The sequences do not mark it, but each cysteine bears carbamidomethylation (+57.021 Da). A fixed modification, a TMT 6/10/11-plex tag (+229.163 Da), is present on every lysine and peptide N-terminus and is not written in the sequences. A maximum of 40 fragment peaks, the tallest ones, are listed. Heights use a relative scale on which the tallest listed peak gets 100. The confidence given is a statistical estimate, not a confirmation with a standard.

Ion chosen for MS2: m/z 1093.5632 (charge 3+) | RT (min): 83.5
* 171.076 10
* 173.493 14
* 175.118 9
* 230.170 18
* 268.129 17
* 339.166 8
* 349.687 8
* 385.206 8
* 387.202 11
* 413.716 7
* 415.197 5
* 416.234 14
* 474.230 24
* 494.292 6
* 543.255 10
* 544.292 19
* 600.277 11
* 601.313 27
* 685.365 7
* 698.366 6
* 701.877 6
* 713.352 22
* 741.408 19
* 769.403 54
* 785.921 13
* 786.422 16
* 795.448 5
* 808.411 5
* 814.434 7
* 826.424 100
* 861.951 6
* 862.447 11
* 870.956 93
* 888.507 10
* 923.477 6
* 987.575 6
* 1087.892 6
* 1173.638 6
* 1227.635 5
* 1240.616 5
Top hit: GEQGPAGPP[Oxidation]GFQGLP[Oxidation]GPAGTAGEVGKP[Oxidation]GER
Posterior probability: 0.70
Observed mass: 3277.668 Da
Annotated peaks:
* 171.076 10 internal P[Oxidation]G
* 173.493 14 ?
* 175.118 9 y1
* 230.170 18 whole tag
* 268.129 17 internal GPP[Oxidation]
* 339.166 8 internal AGPP[Oxidation]
* 349.687 8 ?
* 385.206 8 ?
* 387.202 11 ?
* 413.716 7 ?
* 415.197 5 internal PP[Oxidation]GF
* 416.234 14 b2
* 474.230 24 y4
* 494.292 6 y7++
* 543.255 10 internal PP[Oxidation]GFQ
* 544.292 19 b3
* 600.277 11 internal PP[Oxidation]GFQG
* 601.313 27 b4
* 685.365 7 ?
* 698.366 6 b5
* 701.877 6 y12++
* 713.352 22 ?
* 741.408 19 a6
* 769.403 54 b6
* 785.921 13 y14++
* 786.422 16 y14++ isotope
* 795.448 5 ?
* 808.411 5 b7-H2O
* 814.434 7 y15++
* 826.424 100 b7
* 861.951 6 y16-H2O++
* 862.447 11 y16-NH3++
* 870.956 93 y16++
* 888.507 10 y6
* 923.477 6 b8
* 987.575 6 y7
* 1087.892 6 precursor-NH3+++
* 1173.638 6 y9
* 1227.635 5 ?
* 1240.616 5 b11

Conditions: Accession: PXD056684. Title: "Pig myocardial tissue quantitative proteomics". The biological source of the sample is Sus scrofa domesticus. The sample: strain: Large White; material: myocardial tissue. Digestion was done with trypsin. Spectra were acquired by HCD fragmentation; the instrument was Orbitrap Fusion.